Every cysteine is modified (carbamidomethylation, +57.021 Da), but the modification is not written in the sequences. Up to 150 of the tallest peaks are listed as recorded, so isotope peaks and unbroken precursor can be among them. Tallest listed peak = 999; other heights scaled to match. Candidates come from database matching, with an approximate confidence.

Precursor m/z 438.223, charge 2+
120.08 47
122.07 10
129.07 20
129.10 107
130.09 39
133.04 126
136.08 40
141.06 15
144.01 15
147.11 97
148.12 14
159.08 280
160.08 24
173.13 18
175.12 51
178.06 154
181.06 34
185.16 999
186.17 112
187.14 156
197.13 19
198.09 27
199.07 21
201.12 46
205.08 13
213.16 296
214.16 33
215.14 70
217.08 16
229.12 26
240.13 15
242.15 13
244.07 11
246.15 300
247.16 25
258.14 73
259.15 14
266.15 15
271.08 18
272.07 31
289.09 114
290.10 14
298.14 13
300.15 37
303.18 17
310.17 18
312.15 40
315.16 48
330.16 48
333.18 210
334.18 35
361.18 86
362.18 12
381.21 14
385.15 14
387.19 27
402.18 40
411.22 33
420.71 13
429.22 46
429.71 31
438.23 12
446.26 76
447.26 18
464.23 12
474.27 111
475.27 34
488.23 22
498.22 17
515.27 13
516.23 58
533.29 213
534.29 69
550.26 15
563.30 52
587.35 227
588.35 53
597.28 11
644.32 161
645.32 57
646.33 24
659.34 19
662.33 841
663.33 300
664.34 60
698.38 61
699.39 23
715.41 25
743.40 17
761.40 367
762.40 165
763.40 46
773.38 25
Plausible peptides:
1. CQIIDAR, 99%
PTMs: only the fixed ones | Elemental formula: C35H62N12O12S | Explained intensity: 19% | Bond coverage: 6 of 6 | Protein match: Dynein axonemal light chain 1 (ccep-97, O16366) | Protein positions: 101-107 | Precursor neutral mass: 874.431 Da | Residues whose order the peaks leave open: none
Peaks accounted for: a1 = 133.04, y1 = 175.12, y4-NH3++ = 229.12, y2 = 246.15, y2 M+1 = 247.16, b2-H2O = 271.08, b2-NH3 = 272.07, b2 = 289.09, int(IDA) = 300.15, y3 = 361.18, y3 M+1 = 362.18, b3-NH3 = 385.15, b3 = 402.18, parent-H2O++ = 429.22, parent-NH3++ = 429.71, y4 = 474.27, y4 M+1 = 475.27, y5 = 587.35, y5 M+1 = 588.35, y6-NH3 = 698.38, y6 = 715.41

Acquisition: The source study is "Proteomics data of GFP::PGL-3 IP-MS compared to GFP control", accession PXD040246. Sampled organism(s): Caenorhabditis elegans. Sample details: material: embryos; treatment: heat stress (26 °C); extract: GFP-Trap immunoprecipitation. The proteins underwent trypsin digestion. For these measurements the instrument was Orbitrap Exploris 480 and fragmentation was done by HCD.